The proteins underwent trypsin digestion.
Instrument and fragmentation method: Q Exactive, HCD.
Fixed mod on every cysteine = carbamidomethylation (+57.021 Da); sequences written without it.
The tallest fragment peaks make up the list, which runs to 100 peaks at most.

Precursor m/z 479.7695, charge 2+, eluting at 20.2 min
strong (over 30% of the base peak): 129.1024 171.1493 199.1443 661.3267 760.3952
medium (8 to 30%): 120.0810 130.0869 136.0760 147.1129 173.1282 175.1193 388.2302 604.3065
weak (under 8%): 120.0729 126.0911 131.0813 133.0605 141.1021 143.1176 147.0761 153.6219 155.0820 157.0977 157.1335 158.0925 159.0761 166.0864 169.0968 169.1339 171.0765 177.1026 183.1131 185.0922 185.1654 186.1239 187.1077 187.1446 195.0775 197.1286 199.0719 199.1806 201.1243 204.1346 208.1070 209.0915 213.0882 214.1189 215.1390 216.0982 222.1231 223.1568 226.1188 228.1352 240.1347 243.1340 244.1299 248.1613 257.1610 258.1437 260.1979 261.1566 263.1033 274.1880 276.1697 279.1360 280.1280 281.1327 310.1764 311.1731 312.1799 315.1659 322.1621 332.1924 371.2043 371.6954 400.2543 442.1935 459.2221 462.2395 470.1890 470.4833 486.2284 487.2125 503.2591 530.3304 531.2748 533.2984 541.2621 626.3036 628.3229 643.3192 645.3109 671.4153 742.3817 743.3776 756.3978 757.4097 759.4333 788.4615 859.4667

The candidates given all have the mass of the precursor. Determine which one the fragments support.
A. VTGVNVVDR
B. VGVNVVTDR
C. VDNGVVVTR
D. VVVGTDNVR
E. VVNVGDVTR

Answer: D
Ion types: b and y; matched: 4 for A, 3 for B, 3 for C, 9 for D and 5 for E.

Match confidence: 0.99
Marked peaks: 175.1193 y1, 274.1880 y2, 388.2302 y3, 503.2591 y4, 604.3065 y5, 661.3267 y6, 760.3952 y7, 859.4667 y8, 199.1443 b2, 158.0925 y1-NH3, 257.1610 y2-NH3, 371.2043 y3-NH3, 486.2284 y4-NH3, 643.3192 y6-H2O, 322.1621 y6-H2O++, 742.3817 y7-H2O, 743.3776 y7-NH3, 371.6954 y7-H2O++, 171.1493 a2, 129.1024 int VG-CO, 131.0813 int GT-CO, 157.0977 int VG, 159.0761 int GT, 186.1239 int NV-CO, 214.1189 int NV, 240.1347 int VGT-H2O, 258.1437 int VGT